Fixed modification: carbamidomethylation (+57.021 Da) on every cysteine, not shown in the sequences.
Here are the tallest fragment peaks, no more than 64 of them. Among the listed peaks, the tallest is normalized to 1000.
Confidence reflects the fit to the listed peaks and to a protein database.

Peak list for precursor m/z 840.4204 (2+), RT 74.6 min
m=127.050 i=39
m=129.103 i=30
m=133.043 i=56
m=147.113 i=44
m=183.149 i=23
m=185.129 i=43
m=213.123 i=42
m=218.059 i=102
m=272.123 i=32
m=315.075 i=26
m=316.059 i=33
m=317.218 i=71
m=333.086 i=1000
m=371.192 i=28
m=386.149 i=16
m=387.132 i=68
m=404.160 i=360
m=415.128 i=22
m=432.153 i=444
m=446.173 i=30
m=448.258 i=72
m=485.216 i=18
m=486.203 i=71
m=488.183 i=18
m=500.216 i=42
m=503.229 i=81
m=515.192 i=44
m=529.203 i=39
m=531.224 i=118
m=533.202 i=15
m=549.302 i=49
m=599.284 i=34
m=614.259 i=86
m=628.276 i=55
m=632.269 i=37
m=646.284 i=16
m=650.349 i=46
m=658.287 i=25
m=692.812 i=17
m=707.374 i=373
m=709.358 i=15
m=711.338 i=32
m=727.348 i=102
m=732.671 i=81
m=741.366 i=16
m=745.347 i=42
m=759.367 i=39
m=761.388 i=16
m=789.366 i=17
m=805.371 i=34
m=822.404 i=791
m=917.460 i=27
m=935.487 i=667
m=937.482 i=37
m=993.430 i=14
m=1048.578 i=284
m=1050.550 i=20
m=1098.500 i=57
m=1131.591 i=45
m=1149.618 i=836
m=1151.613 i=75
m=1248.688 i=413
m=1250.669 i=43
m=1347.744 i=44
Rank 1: CGDVVTLLN(deam)GTTMGIK, probability 0.99
PTMs: deamidation on N9 | Precursor error: -0.4 ppm | Cleavages seen: 13 of 15 | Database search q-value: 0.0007 | From protein: Cytosol aminopeptidase (loopin-1, Q7K2S9) | Organism: Drosophila melanogaster
Ion assignments: 147.113 y1, 317.218 y3, 448.258 y4, 549.302 y5, 650.349 y6, 707.374 y7, 822.404 y8, 935.487 y9, 1048.578 y10, 1149.618 y11, 1248.688 y12, 1347.744 y13, 218.059 b2, 333.086 b3, 432.153 b4, 531.224 b5, 632.269 b6, 745.347 b7, 129.103 y1-H2O, 805.371 y8-NH3, 1131.591 y11-H2O, 315.075 b3-H2O, 614.259 b6-H2O, 727.348 b7-H2O, 133.043 a1, 404.160 a4, 503.229 a5, 272.123 int. GDV, 371.192 int. GDVV

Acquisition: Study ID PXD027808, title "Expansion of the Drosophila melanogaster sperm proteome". The specimen is from Drosophila melanogaster. Sample conditions: strain: w1118; material: sperm from seminal vesicles; time: 7 days old; medium: cornmeal medium. Enzyme: trypsin. Run on Q Exactive.